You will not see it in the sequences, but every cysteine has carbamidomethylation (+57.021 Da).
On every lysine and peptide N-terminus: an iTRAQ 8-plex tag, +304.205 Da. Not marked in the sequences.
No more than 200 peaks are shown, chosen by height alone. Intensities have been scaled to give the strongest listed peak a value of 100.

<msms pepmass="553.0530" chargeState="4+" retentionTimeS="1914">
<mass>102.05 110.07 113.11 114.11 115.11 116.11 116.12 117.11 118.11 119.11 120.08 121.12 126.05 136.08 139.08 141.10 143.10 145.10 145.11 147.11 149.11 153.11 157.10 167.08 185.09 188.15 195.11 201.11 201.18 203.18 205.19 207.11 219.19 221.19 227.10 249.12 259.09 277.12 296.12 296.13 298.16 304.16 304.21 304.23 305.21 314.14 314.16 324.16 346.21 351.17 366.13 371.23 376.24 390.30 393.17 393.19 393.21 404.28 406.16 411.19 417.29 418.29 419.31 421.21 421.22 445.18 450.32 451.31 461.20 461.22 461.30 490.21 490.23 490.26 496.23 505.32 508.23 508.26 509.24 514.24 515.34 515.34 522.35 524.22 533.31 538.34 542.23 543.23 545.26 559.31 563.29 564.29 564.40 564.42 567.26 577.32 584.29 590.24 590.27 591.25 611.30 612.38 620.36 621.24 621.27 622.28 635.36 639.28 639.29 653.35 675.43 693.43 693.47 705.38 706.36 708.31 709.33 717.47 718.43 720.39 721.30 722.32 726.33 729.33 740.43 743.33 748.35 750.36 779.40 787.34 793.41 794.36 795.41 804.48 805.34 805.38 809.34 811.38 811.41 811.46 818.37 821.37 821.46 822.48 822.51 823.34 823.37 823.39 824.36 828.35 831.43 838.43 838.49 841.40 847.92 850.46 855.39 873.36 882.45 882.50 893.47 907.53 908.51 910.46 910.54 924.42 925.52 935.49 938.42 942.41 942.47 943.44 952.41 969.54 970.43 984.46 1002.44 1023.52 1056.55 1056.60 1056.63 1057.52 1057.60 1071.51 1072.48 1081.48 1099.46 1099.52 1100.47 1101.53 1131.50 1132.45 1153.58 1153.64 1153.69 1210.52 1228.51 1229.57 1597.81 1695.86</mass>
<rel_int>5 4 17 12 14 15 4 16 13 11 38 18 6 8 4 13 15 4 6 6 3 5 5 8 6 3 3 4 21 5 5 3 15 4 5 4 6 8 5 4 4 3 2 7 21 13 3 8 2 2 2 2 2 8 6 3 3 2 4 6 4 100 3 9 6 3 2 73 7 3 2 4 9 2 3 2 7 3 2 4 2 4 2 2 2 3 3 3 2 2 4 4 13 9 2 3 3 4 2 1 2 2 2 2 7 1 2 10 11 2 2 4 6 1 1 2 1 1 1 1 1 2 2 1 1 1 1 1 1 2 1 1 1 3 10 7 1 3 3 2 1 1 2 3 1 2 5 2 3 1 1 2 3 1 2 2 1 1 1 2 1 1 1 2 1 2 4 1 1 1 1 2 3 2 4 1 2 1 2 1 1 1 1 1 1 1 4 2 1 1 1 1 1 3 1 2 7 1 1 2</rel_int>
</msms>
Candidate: IPPPESMPSFEEIK (very high)
Formula: C87[13C]14H161N21[15N]2O29S
Monoisotopic mass: 2208.1962 Da
Share of listed intensity explained: 42%
Bond coverage: 12 of 13
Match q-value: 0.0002
Peak identities:
102.05	E immonium
113.11	reporter ion
114.11	reporter ion
115.11	reporter ion
116.11	reporter ion
116.12	reporter ion
117.11	reporter ion
118.11	reporter ion
119.11	reporter ion
121.12	reporter ion
305.21	intact tag
390.30	a1
406.16	int. FEE
418.29	b1
421.21	int. PPPE
451.31	y1
461.20	int. PSFE
508.23	int. PPPES
509.24	int. PPPES 13C
515.34	b2
564.40	y2
577.32	y7(2+)
590.24	int. PSFEE
639.28	int. PPPESM
675.43	y3-18
693.43	y3
804.48	y4-18
822.48	y4
838.49	b5
847.92	y12(2+)
925.52	b6
969.54	y5
1056.55	b7
1056.60	y6
1153.64	y7
1597.81	y11

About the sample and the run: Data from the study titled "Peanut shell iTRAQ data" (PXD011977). Sample origin: Arachis hypogaea. Sample conditions: run type: fraction series; material: shell; extract: high-pH reversed-phase peptide fraction; itraq channels: mixed treatment conditions. Proteolysis was carried out with trypsin. Recorded on TripleTOF 5600.